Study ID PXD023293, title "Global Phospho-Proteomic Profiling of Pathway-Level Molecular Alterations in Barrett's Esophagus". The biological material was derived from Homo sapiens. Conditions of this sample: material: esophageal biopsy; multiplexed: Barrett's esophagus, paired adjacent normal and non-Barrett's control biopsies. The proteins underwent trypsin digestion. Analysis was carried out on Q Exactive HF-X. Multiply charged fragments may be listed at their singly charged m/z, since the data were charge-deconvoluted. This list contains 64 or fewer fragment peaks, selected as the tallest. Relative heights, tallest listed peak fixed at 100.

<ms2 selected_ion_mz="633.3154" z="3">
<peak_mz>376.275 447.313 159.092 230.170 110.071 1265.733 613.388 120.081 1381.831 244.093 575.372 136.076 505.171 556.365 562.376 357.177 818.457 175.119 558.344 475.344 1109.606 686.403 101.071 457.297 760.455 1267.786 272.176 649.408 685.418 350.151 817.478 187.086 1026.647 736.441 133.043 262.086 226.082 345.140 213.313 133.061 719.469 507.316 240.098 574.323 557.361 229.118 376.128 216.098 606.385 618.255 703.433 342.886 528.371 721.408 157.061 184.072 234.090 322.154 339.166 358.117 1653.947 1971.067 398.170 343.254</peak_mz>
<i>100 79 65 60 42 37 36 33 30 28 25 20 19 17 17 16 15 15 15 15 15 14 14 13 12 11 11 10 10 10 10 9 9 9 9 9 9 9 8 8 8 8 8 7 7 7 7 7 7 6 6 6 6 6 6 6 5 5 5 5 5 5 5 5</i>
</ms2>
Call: C[Carbamidomethyl]TNELYWLDQQAK[TMT6plex], probability 99%
Modified residues: carbamidomethylation on C1 and a TMT 6/10/11-plex tag on K13
Formula: C81[13C]4H129N20[15N]O26S
Precursor error: +0.0 ppm
Intensity explained: 50%
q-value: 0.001
Protein match: Periplakin (PPL, O60437)
Species: Homo sapiens
Observed mass: 1896.924 Da
Ion assignments:
| m/z | ion |
|---|---|
| 376.275 | y1 |
| 447.313 | y2 |
| 159.092 | immonium W |
| 230.170 | whole tag |
| 575.372 | y3 |
| 136.076 | immonium Y |
| 505.171 | b4 |
| 357.177 | internal NEL |
| 818.457 | y5 |
| 558.344 | y3-NH3 |
| 686.403 | y4-NH3 |
| 101.071 | immonium Q |
| 685.418 | y4-H2O |
| 133.043 | a1 |
| 262.086 | b2 |
| 345.140 | internal TNE |
| 557.361 | y3-H2O |
| 376.128 | b3 |
| 618.255 | b5 |
| 703.433 | y4 |
| 234.090 | a2 |
| 339.166 | internal NEL-H2O |
| 358.117 | b3-H2O |